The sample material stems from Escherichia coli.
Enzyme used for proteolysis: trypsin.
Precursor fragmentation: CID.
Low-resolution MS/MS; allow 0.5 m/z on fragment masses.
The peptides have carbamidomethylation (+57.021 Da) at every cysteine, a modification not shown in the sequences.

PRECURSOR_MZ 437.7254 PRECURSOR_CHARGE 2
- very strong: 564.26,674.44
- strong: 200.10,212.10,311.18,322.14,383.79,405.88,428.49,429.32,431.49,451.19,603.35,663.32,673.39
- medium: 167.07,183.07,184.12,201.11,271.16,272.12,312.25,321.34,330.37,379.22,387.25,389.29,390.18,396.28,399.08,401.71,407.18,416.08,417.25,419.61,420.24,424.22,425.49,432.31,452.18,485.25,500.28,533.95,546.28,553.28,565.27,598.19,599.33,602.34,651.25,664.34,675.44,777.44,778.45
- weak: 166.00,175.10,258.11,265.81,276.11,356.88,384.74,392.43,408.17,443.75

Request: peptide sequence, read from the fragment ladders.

The precursor's neutral mass is 873.436 Da, given m/z 437.7254 and charge 2+.

Starting from water plus a proton (19.018), the y series reads from the C-terminus:
y1 175.10: +156.08 = R
y2 322.14: +147.04 = perhaps F, or M(+15.99)
y3 451.19: +129.05 = E
y4 564.26: +113.07 = L/I
y5 663.32: +99.06 = V
y6 777.44: +114.12 = N
Last y ion to MH+: 97.00 = P

From the N-terminus, the b series, with one proton (1.007) as its origin:
b2 212.10: +211.09 = perhaps N + P (order unknown)
b3 311.18: +99.08 = V
b4 424.22: +113.04 = L/I
b5 553.28: +129.06 = E
From the last b ion to the whole peptide (MH+, less water): 303.15 = perhaps F + R, or M(+15.99) + R (order unknown)

What the steps support is PNVLE<147.04>R; they leave the rest open. Mass does not tell L from I, so L stands for either.

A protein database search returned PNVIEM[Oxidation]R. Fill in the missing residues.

M[Oxidation] accounts for the 147.04 gap (calc. 147.035).
The peptide's calculated mass is 873.438 Da.

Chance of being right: 99%
Interpreted peaks:
| m/z | ion |
|---|---|
| 175.10 | y1 +R |
| 322.14 | y2 +M[Oxidation] |
| 451.19 | y3 +E |
| 564.26 | y4 +I |
| 663.32 | y5 +V |
| 777.44 | y6 +N |
| 389.29 | y6^2 |
| 212.10 | b2 +PN |
| 311.18 | b3 +V |
| 424.22 | b4 +I |
| 553.28 | b5 +E |
| 546.28 | y4-18 |
| 407.18 | b4-17 |
| 396.28 | a4 |
| 428.49 | prec-18^2 |
| 452.18 | y3 isotope |
| 565.27 | y4 isotope |
| 664.34 | y5 isotope |
| 778.45 | y6 isotope |